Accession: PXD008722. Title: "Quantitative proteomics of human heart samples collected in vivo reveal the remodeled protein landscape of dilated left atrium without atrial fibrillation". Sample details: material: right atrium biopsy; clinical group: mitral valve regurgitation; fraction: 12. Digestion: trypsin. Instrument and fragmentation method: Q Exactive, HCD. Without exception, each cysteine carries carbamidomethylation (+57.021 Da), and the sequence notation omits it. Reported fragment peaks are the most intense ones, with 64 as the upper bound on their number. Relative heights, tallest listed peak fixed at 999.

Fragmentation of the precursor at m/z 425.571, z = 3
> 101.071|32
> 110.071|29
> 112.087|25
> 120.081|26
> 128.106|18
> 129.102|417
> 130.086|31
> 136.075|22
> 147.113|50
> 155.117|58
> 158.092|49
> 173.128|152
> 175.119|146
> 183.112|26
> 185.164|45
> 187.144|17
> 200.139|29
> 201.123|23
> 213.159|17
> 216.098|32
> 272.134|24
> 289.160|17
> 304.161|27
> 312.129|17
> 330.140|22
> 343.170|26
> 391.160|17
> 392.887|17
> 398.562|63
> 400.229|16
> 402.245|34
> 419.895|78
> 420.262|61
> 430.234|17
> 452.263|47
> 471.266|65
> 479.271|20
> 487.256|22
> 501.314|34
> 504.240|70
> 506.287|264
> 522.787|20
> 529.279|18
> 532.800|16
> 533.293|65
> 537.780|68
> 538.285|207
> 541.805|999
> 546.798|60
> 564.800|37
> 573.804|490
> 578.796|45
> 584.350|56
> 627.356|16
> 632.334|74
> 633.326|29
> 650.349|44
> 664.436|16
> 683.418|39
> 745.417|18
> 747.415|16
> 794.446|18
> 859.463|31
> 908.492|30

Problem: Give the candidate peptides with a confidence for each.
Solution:
1) KAGDRVM(ox)VLNR [99%]

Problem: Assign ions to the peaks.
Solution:
imm(R-NH3)	112.087
b3-H2O^2	120.081
y1-NH3	158.092
y1	175.119
b2-NH3	183.112
b2	200.139
y2-NH3	272.134
y2	289.160
y3	402.245
parent-NH3^3	419.895
y7-CH4SO^2	420.262
y7^2	452.263
y4	501.314
y9-CH4SO^2	506.287
y9-H2O^2	529.279
y9^2	538.285
y10-CH4SO^2	541.805
y10-H2O^2	564.800
y10^2	573.804
y5-CH4SO	584.350
b6	627.356
y6-CH4SO	683.418
y6	747.415

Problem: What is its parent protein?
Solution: Synaptic vesicle membrane protein VAT-1 homolog (VAT1, Q99536), residues 129 to 139.

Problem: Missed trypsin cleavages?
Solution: Missed cleavages: 2; C-terminal to K1 and R5.

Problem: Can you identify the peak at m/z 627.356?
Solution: Identity of m/z 627.356: b6 - the first 6 residues (KAGDRV), charge 1+.